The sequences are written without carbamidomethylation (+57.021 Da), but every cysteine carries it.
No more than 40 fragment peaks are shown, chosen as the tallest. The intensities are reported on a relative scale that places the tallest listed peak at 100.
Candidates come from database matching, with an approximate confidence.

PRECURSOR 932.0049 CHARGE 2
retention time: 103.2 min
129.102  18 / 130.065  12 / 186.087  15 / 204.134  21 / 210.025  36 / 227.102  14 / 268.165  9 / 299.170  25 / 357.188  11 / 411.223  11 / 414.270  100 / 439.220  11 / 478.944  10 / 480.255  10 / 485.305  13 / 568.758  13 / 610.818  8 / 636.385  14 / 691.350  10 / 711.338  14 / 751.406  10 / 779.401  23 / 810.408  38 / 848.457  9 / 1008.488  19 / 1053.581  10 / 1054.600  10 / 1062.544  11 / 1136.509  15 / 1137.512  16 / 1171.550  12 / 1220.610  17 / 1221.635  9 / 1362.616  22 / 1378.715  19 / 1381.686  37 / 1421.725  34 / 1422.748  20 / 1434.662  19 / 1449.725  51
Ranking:
1. [+42.0106]-ASRQPEVPALEASAPLGK: very likely
Elemental formula: C81H135N23O27
Calculated mass: 1861.9898 Da
Error: +2.9 ppm
Matched intensity: 44%
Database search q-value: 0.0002
Protein match: Putative monooxygenase p33MONOX (KIAA1191, Q96A73)
Protein's organism: Homo sapiens
Observed mass: 1861.995 Da
Stretches of unproven order: A1-R3, Q4-E6, P8-E11, A12-S13, P15-L16, G17-K18
Assigned peaks: 129.102 (y1-H2O), 204.134 (y2), 268.165 (VPA internal), 357.188 (b3), 411.223 (PALE internal), 414.270 (y4), 485.305 (y5), 610.818 (b11^2), 711.338 (b6), 810.408 (b7), 1053.581 (y11), 1220.610 (b11), 1378.715 (b13), 1449.725 (b14)
Probable second peptide in the scan: RPPEPTTPWQEDPEPEDENLYEK [z=3] - 439.220 (y3), 480.255 (b4), 779.401 (b7), 1136.509 (y9), 1434.662 (b12)

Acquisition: Species in the dataset: Homo sapiens and Mus musculus. The protease here was trypsin. The peptides were measured on Q Exactive.